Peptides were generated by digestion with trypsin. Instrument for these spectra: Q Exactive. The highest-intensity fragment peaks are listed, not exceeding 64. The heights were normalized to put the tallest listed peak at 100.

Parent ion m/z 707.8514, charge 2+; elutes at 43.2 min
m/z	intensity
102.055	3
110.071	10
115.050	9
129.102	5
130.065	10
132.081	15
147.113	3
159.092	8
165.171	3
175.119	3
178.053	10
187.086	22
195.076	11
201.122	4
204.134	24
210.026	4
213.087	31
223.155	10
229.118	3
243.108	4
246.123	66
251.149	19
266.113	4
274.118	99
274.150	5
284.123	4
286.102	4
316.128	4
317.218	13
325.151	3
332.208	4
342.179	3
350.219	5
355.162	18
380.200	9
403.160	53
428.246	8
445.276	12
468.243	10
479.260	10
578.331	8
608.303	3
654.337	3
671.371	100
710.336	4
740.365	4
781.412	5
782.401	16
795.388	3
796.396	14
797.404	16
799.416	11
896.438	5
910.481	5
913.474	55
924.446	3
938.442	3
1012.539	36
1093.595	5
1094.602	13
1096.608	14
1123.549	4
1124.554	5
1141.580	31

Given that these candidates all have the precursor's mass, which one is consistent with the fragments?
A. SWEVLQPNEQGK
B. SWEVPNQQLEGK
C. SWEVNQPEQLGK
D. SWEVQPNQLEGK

It's C: SWEVNQPEQLGK. b and y ions matched to peaks: 7 for A, 7 for B, 10 for C and 7 for D.

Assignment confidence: 99%
Annotation:
147.11 y1
204.13 y2
317.22 y3
445.28 y4
671.37 y6
913.47 y8
1012.54 y9
1141.58 y10
274.12 b2
403.16 b3
129.10 y1-H2O
428.25 y4-NH3
654.34 y6-NH3
781.41 y7-H2O
782.40 y7-NH3
896.44 y8-NH3
1124.55 y10-NH3
246.12 a2
201.12 int(EV-CO)
229.12 int(EV)
243.11 int(NQ)
316.13 int(WE)
342.18 int(VNQ)
355.16 int(QPE)
468.24 int(PEQL)
102.06 Imm-E
159.09 Imm-W